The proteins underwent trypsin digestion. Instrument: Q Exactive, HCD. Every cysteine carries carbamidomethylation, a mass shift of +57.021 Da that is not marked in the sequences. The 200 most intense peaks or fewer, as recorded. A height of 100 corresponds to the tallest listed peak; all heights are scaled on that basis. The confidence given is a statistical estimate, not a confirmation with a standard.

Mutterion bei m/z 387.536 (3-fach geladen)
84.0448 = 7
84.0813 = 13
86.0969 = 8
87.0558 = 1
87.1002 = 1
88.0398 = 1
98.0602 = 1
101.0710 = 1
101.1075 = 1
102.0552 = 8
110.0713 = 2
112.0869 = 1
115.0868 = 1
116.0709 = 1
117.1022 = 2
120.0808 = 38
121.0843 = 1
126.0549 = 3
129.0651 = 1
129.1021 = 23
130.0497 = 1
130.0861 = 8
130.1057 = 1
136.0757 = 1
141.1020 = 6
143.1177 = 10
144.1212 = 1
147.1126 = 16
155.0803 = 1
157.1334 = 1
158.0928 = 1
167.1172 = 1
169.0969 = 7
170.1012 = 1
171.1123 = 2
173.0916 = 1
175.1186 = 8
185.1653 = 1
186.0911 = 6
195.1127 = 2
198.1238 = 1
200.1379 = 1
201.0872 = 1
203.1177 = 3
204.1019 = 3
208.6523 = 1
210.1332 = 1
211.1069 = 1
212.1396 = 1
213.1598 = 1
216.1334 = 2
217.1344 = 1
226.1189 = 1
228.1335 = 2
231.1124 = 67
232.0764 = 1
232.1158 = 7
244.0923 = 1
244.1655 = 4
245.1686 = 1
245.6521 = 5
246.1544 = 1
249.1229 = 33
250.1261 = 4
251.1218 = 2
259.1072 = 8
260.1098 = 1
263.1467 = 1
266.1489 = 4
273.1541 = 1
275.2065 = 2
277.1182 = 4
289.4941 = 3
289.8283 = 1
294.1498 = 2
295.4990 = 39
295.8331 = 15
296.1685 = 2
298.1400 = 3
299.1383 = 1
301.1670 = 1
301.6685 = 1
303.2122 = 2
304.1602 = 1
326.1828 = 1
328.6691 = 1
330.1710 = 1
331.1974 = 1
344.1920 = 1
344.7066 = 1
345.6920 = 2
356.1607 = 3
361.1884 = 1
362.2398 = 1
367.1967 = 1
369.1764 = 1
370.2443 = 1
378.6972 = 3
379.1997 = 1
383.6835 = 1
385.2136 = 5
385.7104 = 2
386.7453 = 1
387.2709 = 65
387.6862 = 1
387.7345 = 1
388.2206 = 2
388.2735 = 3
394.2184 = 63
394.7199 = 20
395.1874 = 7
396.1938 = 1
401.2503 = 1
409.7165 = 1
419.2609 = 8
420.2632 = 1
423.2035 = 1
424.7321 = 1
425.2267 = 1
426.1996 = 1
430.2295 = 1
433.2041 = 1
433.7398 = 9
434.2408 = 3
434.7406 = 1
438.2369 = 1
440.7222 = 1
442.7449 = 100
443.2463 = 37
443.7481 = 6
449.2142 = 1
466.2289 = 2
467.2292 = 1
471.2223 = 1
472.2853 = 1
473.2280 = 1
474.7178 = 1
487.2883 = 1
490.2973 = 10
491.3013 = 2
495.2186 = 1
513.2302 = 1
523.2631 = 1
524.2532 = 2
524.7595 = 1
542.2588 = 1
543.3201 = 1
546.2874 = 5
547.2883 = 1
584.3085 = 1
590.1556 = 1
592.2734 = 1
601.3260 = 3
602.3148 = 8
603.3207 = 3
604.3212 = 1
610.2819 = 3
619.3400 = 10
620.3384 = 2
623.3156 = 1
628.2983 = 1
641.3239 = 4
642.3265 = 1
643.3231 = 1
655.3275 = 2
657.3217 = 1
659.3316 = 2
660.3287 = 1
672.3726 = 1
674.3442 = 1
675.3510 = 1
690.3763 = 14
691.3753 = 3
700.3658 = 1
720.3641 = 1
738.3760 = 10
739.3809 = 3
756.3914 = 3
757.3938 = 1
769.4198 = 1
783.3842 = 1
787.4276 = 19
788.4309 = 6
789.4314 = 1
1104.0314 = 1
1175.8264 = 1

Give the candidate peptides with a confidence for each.
EFPPAEAGSKK
Chance of being right: 99%

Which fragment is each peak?
147.1126  y1 +K
275.2065  y2 +K
362.2398  y3 +S
419.2609  y4 +G
210.1332  y4^2+
490.2973  y5 +A
245.6521  y5^2+
619.3400  y6 +E
690.3763  y7 +A
345.6920  y7^2+
787.4276  y8 +P
394.2184  y8^2+
263.1467  y8^3+
442.7449  y9^2+ +P
295.4990  y9^3+
277.1182  b2 +EF
471.2223  b4 +PP
542.2588  b5 +A
129.1021  y1-18
130.0861  y1-17
401.2503  y4-18
472.2853  y5-18
601.3260  y6-18
602.3148  y6-17
301.1670  y6-18^2+
672.3726  y7-18
769.4198  y8-18
385.2136  y8-18^2+
433.7398  y9-18^2+
259.1072  b2-18
356.1607  b3-18
524.2532  b5-18
102.0552  a1
249.1229  a2
101.0710  int(AG-28)
129.0651  int(AG)
141.1020  int(PA-28)
167.1172  int(PP-28)
169.0969  int(PA)
173.0916  int(AE-28)
195.1127  int(PP)
198.1238  int(SK-18)
201.0872  int(AE)
216.1334  int(SK)
266.1489  int(PPA)
273.1541  int(GSK)
298.1400  int(PAE)
344.1920  int(AGSK)
369.1764  int(PAEA)
426.1996  int(PAEAG)
466.2289  int(PPAEA)
513.2302  int(PAEAGS)
84.0448  immonium E-18
84.0813  immonium K-17
101.1075  immonium K
120.0808  immonium F
121.0843  immonium F isotope
130.1057  y1-18 isotope
170.1012  int(PA) isotope
217.1344  int(SK) isotope
246.1544  y5^2+ isotope
250.1261  a2 isotope
260.1098  b2-18 isotope
295.8331  y9^3+ isotope
296.1685  y9^3+ 2nd isotope
301.6685  y6-18^2+ isotope
394.7199  y8^2+ isotope
420.2632  y4 isotope
434.2408  y9-18^2+ isotope
434.7406  y9-18^2+ 2nd isotope
443.2463  y9^2+ isotope
443.7481  y9^2+ 2nd isotope
467.2292  int(PPAEA) isotope
491.3013  y5 isotope
603.3207  y6-17 isotope
604.3212  y6-17 2nd isotope
620.3384  y6 isotope
691.3753  y7 isotope
788.4309  y8 isotope
789.4314  y8 2nd isotope